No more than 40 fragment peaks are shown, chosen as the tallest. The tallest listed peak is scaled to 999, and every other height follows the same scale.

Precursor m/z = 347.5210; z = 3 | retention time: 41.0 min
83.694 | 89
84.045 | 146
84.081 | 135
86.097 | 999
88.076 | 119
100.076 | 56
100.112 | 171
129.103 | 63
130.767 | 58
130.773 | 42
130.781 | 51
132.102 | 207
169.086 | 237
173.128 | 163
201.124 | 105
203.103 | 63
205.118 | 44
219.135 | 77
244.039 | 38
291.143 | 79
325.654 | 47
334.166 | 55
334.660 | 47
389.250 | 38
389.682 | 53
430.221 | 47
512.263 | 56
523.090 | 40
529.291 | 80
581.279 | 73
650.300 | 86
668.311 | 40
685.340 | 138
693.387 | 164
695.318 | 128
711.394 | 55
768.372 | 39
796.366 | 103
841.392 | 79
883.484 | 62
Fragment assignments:
86.097,imm(L/I)
132.102,y1
84.045,imm(E-H2O)
796.366,b7
650.300,b6-H2O
291.143,b5++
581.279,b5
389.682,b7-H2O++
325.654,b6-H2O++
334.660,b6++
668.311,b6
768.372,a7
Shortlist:
1. RHSAESQIL | 0.99
Mods: none
Calculated mass: 1039.5411 Da
Matched intensity: 44%
Bonds covered: 4 of 8
Protein match: Nicotinamide N-methyltransferase (NNMT, P40261)
Protein's organism: Homo sapiens
Neutral mass: 1039.541 Da

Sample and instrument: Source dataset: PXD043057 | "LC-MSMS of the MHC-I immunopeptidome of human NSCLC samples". The sample was prepared from Homo sapiens. Sample details: material: lung tumor tissue; clinical group: non-small cell lung carcinoma; extract: MHC class I immunoprecipitation (W6/32), eluted peptides. The peptides were measured without protease digestion. The measurements were made on orbitrap.